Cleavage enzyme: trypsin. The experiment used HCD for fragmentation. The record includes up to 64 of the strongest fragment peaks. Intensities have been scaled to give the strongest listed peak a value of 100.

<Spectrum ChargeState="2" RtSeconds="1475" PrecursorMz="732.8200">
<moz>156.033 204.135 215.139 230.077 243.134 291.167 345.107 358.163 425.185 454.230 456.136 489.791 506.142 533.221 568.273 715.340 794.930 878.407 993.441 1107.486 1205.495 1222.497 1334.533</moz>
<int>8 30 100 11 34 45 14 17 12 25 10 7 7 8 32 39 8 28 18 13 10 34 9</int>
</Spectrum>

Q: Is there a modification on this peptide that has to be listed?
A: No reportable modification.

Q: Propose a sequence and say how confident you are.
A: {"LEDNDYFNYSGK": "99%"}

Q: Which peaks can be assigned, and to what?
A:
204.135  y2+
215.139  a2+
230.077  DN internal
243.134  b2+
291.167  y3+
345.107  DND internal
358.163  b3+
425.185  YFN internal
454.230  y4+
568.273  y5+
715.340  y6+
878.407  y7+
993.441  y8+
1107.486  y9+
1222.497  y10+
1334.533  y11-NH3+

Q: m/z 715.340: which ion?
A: m/z 715.340 is labelled y6+, which refers to the last 6 residues (FNYSGK), charge 1+.

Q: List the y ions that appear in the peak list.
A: y2, y3, y4, y5, y6, y7, y8, y9 and y10.

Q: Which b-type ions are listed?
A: b2 and b3.